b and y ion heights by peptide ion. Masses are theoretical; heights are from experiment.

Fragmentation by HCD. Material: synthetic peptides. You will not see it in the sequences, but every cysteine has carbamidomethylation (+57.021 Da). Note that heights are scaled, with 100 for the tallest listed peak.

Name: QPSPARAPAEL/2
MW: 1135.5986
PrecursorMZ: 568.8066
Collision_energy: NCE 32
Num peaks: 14
132.1019 45 y1
226.1186 5 b2
261.1445 5 y2
313.1506 3 b3
412.7349 9 y8 2+
429.2344 14 y4
500.2715 5 y5
503.2592 38 b10 2+
504.7773 5 y10 2+
656.3726 5 y6
727.4097 10 y7
824.4625 50 y8
911.4945 100 y9
1008.5472 5 y10

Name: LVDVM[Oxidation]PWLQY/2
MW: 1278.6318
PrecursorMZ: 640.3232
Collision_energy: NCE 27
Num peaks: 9
182.0812 100 y1
213.1598 36 b2
310.1397 46 y2
328.1867 31 b3
427.2551 19 b4
574.2905 45 b5
706.3559 52 y5
857.4226 48 b7
970.5067 41 b8

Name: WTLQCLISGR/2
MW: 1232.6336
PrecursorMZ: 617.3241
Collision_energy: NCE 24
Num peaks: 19
175.1190 3 y1
232.1404 18 y2
288.1343 48 b2
319.1725 68 y3
401.2183 5 b3
417.2185 7 y7 2+
432.2565 31 y4
473.7606 31 y8 2+
524.2844 7 y9 2+
529.2769 16 b4
545.3406 20 y5
689.3076 4 b5
705.3712 71 y6
802.3916 5 b6
833.4298 66 y7
915.4757 10 b7
946.5139 100 y8
1002.5077 2 b8
1047.5615 31 y9

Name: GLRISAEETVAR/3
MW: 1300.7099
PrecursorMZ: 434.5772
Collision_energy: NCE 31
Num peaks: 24
171.1128 5 b2
173.1159 2 y3 2+
175.1190 42 y1
223.6397 5 y4 2+
246.1561 71 y2
264.1686 2 b5 2+
299.6872 2 b6 2+
327.2139 19 b3
345.2245 58 y3
364.2085 3 b7 2+
388.2009 1 y7 2+
440.2980 7 b4
446.2722 100 y4
479.2536 1 b9 2+
527.3300 29 b5
566.3094 7 y10 2+
575.3148 71 y5
598.3671 72 b6
704.3574 16 y6
727.4097 63 b7
775.3945 4 y7
856.4523 21 b8
862.4265 1 y8
957.5000 4 b9

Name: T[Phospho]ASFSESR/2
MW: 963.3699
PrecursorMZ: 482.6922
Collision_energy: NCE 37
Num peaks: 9
175.1190 11 y1
253.0584 2 b2
262.1510 41 y2
313.1506 1 y5 2+
391.1936 17 y3
478.2256 100 y4
625.2940 34 y5
712.3260 21 y6
783.3632 8 y7

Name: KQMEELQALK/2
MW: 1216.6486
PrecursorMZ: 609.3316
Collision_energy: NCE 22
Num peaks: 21
147.1128 46 y1
257.1608 12 b2
260.1969 14 y2
331.2340 12 y3
388.2013 8 b3
444.2182 8 b7 2+
459.2926 10 y4
479.7368 17 b8 2+
517.2439 8 b4
536.2788 36 b9 2+
545.2841 36 y9 2+
572.3766 13 y5
646.2865 10 b5
701.4192 14 y6
759.3705 6 b6
830.4618 18 y7
887.4291 8 b7
958.4662 23 b8
961.5023 86 y8
1071.5503 40 b9
1089.5609 100 y9

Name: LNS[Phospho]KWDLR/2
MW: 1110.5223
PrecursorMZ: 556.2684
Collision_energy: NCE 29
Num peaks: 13
175.1190 10 y1
228.1343 8 b2
288.2030 100 y2
359.2057 2 y5 2+
395.1326 2 b3
403.2299 10 y3
442.7049 4 y6 2+
499.7264 3 y7 2+
523.2276 2 b4
589.3093 28 y4
717.4042 11 y5
824.3339 13 b6
884.4026 5 y6

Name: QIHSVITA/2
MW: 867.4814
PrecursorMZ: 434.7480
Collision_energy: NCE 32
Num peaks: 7
191.1026 100 y2
242.1499 4 b2
283.1583 5 b5 2+
379.2088 28 b3
466.2408 34 b4
565.3093 53 b5
678.3933 27 b6

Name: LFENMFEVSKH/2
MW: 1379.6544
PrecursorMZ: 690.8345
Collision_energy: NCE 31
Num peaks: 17
156.0768 100 y1
261.1598 38 b2
284.1717 6 y2
371.2037 17 y3
390.2024 8 b3
470.2722 10 y4
496.2369 6 y8 2+
504.2453 5 b4
560.7582 12 y9 2+
599.3148 13 y5
634.2924 19 y10 2+
635.2858 6 b5
746.3832 27 y6
877.4236 13 y7
991.4666 19 y8
1120.5092 28 y9
1267.5776 4 y10

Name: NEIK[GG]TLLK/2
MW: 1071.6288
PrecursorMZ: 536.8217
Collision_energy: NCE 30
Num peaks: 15
147.1128 70 y1
244.0928 87 b2
260.1969 46 y2
357.1768 26 b3
358.7369 3 y5 2+
373.2809 17 y3
415.2789 20 y6 2+
474.3286 50 y4
479.8002 29 y7 2+
599.3148 6 b4
716.4665 95 y5
813.4465 9 b6
829.5505 100 y6
926.5306 7 b7
958.5931 17 y7